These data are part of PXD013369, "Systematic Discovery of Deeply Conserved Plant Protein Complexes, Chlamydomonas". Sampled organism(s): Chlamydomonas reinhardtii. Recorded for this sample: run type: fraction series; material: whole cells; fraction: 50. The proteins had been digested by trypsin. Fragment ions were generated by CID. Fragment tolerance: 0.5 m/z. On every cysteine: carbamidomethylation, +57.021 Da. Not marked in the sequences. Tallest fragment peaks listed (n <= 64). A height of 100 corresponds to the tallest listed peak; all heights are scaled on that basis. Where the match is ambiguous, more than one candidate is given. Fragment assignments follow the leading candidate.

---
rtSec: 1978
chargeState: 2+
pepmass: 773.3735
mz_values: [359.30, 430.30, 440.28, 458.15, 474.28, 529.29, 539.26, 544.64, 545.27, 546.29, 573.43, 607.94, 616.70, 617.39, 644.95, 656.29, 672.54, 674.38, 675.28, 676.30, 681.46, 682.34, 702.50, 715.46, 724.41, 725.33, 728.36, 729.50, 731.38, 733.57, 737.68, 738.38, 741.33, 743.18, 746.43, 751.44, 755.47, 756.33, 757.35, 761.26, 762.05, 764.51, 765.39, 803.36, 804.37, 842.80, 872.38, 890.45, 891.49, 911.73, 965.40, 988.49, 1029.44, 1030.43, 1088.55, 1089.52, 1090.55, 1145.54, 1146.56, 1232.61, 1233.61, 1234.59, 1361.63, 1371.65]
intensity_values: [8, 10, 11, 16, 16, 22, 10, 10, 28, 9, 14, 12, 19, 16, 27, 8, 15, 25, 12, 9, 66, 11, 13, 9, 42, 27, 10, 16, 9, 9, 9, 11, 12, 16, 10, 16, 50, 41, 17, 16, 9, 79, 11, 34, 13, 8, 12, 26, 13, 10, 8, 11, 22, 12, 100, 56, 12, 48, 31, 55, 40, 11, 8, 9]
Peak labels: 359.30: y3; 430.30: a5; 440.28: b5-H2O; 458.15: b5; 474.28: y4; 545.27: y5; 546.29: y5 13C; 573.43: y11(2+); 656.29: b7; 674.38: y6; 675.28: y6 13C; 681.46: y13(2+); 764.51: prec-H2O(2+); 803.36: y7; 804.37: y7 13C; 872.38: b9; 890.45: y8; 891.49: y8 13C; 1088.55: y10; 1089.52: y10 13C; 1145.54: y11; 1146.56: y11 13C; 1232.61: y12; 1233.61: y12 13C; 1361.63: y13; 1371.65: b14
Match: ALESGPTSEEADALR (almost certain)
Chemical formula: C63H104N18O27; Error: +0.4 ppm; Matched intensity: 56%; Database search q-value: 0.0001; Neutral mass: 1544.732 Da; Order not shown by the fragments: A1-L2, P6-T7, A13-L14